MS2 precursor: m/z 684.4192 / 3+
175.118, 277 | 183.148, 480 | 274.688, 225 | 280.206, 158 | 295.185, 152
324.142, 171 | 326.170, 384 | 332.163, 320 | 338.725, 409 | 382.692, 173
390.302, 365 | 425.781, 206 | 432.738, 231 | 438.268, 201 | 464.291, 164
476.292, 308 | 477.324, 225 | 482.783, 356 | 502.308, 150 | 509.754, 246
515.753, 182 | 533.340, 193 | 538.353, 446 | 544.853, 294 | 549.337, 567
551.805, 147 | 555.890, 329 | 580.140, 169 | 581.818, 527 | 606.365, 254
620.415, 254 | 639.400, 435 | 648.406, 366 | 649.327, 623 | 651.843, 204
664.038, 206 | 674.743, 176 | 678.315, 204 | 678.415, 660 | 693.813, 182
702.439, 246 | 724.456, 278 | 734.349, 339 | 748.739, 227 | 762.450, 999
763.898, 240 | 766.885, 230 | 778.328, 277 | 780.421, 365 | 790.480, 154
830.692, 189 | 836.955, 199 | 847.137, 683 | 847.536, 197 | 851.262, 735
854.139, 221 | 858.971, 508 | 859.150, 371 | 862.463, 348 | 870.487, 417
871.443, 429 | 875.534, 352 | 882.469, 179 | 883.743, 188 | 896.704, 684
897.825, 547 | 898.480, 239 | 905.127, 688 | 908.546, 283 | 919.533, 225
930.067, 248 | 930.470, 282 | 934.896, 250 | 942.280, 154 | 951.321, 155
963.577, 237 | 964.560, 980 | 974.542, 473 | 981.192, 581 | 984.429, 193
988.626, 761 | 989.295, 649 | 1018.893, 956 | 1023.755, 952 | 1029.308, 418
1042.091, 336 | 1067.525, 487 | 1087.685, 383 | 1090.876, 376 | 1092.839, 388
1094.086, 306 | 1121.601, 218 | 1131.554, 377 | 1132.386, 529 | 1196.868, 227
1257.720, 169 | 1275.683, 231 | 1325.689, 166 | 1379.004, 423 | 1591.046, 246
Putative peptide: [TMTpro]-LMVNLLVPLDTSK[TMTpro]
Conf.: 0.99
PTMs: a TMTpro tag on the N-terminus and a TMTpro tag on K13
Formula: C81[13C]14H165N17[15N]4O25S
Mass error: +0.0 ppm
Matched intensity: 20%
Bond coverage: 8 of 12
Protein match: Myotubularin-related protein 13 (SBF2, Q86WG5)
Location: 753-765
Precursor neutral mass: 2050.236 Da
Peaks accounted for:
390.302 → a_1
482.783 → y_6^2
538.353 → y_2
549.337 → b_2
620.415 → a_3
639.400 → y_3
648.406 → b_3
678.415 → parent-H2O^3
762.450 → b_4
847.536 → a_5
875.534 → b_5
964.560 → y_6
988.626 → b_6
1087.685 → b_7

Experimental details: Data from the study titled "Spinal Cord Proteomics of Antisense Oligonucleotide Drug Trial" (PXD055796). The material is from Homo sapiens. Sample conditions: run type: fraction series; material: spinal cord tissue; extract: high-pH reversed-phase peptide fraction; fraction: 49. The proteins had been digested by trypsin. Spectra were acquired by HCD fragmentation; the instrument was Orbitrap Astral.